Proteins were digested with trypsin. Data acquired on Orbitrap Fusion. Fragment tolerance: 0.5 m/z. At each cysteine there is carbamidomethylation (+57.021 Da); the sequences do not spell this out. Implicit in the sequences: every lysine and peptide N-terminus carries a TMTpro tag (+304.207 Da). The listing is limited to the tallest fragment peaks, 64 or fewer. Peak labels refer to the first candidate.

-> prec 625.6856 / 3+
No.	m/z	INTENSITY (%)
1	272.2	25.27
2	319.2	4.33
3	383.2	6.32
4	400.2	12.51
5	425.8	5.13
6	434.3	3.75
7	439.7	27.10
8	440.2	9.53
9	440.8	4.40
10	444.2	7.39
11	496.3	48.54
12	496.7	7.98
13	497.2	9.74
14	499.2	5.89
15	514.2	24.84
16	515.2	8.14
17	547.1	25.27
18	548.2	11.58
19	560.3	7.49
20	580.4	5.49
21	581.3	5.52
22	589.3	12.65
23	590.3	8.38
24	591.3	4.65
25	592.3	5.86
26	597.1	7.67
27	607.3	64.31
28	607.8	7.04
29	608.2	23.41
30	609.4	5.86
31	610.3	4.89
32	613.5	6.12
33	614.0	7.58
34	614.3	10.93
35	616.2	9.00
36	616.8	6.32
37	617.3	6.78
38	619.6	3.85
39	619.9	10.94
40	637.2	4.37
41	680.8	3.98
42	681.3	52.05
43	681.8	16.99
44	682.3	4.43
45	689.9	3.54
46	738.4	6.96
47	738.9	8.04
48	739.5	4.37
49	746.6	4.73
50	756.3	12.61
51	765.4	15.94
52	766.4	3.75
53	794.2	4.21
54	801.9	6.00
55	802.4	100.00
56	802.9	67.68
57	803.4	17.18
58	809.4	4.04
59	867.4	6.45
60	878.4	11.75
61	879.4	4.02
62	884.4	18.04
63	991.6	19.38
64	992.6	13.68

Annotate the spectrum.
{"y2+ +PR": 272.2, "y3+ +Q": 400.2, "y4+ +N": 514.2, "y6+ +EL": 756.3, "y7+ +Q": 884.4, "y8++ +L": 499.2, "b4+": 765.4, "b5+ +L": 878.4, "b5++": 439.7, "b6+ +L": 991.6, "b6++": 496.3, "b7++ +Q": 560.3, "b9++ +EL": 681.3, "b10++ +N": 738.9, "b11++ +Q": 802.4, "y7-NH3+": 867.4, "y4+ isotope": 515.2, "b4+ isotope": 766.4, "b5+ isotope": 879.4, "b6+ isotope": 992.6}

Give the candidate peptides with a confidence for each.
GFQQLLQELNQPR, probability 0.99

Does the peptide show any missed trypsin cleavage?
None were missed.

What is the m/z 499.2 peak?
The peak at m/z 499.2 is the ion y8++, which here means the last 8 residues (LQELNQPR), charge 2+.